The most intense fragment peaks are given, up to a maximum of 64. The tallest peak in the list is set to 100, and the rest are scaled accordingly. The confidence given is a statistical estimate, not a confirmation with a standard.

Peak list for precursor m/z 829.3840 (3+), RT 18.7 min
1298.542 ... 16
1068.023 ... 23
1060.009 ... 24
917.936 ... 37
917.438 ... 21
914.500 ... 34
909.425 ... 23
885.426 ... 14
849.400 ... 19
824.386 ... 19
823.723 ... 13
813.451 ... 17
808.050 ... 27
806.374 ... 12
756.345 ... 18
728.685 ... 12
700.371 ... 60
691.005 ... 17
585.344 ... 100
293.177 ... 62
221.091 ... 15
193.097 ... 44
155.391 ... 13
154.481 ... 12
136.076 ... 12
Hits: {"GYM[Oxidation]TTVHAYTGDQMTLDGPQRK": "85%"}
Modifications: oxidation on M3 | Chemical formula: C105H164N30O36S2 | Monoisotopic mass: 2485.1366 Da | Mass error: -2.6 ppm | Explained intensity: 63% | Protein match: Glyceraldehyde-3-phosphate dehydrogenase (gap, A0A4P9CD46) | Species: Eubacterium maltosivorans | Measured neutral mass: 2485.130 Da | Order taken from the database: G1-Y2, T4-V6, H7-M14, G18-K22
Matched peaks: 136.08 Y immonium, 193.10 a2, 221.09 b2, 293.18 y5^2+, 585.34 y5, 700.37 y6, 808.05 p-CH4SO^3+, 813.45 y7, 909.43 y16^2+, 914.50 y8, 1060.01 y19^2+

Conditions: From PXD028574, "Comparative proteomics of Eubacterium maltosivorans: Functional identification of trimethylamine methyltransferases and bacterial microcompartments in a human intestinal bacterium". Sampled organism(s): Eubacterium maltosivorans. Experimental condition: material: cells; medium: basal medium with 2.5 g/L peptone and 2.5 g/L yeast extract; time: late exponential phase. The digest was prepared with trypsin. Mass spectrometer Orbitrap Exploris 480, fragmentation HCD.